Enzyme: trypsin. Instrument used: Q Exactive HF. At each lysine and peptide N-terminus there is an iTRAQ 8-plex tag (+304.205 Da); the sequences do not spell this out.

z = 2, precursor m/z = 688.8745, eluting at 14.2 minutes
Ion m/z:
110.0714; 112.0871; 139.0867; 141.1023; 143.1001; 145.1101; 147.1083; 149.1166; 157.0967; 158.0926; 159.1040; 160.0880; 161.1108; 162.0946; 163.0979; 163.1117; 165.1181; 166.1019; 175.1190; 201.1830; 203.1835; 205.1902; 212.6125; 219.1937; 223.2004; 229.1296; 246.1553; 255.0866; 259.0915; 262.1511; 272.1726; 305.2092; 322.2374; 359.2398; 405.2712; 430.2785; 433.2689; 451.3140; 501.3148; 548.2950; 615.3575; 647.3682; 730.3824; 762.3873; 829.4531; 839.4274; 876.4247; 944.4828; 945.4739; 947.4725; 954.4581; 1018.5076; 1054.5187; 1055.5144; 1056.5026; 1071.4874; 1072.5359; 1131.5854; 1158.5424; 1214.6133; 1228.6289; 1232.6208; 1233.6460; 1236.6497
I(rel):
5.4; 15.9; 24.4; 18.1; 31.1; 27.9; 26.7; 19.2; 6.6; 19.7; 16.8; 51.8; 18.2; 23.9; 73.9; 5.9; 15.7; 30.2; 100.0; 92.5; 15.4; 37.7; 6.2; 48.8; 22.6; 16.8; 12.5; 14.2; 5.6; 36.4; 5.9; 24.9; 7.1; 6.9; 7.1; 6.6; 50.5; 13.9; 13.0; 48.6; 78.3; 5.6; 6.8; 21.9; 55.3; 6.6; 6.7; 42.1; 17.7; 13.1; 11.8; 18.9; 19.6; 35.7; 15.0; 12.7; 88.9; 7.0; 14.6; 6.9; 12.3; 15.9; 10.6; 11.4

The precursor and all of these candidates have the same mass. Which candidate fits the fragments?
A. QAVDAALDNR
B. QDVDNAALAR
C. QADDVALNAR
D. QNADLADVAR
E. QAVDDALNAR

QDVDNAALAR, option B. Matched b and y ions per candidate: 3 for A, 17 for B, 5 for C, 5 for D and 5 for E.

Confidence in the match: very strong
Annotation: 112.09 (Imm-R-NH3), 158.09 (y1-NH3), 175.12 (y1), 229.13 (y2-NH3), 246.16 (y2), 359.24 (y3), 405.27 (a1), 430.28 (y4), 433.27 (b1), 501.31 (y5), 548.30 (b2), 615.36 (y6), 647.37 (b3), 730.38 (y7), 762.39 (b4), 829.45 (y8), 876.42 (b5), 944.48 (y9), 947.47 (b6), 1018.51 (b7), 1131.59 (b8)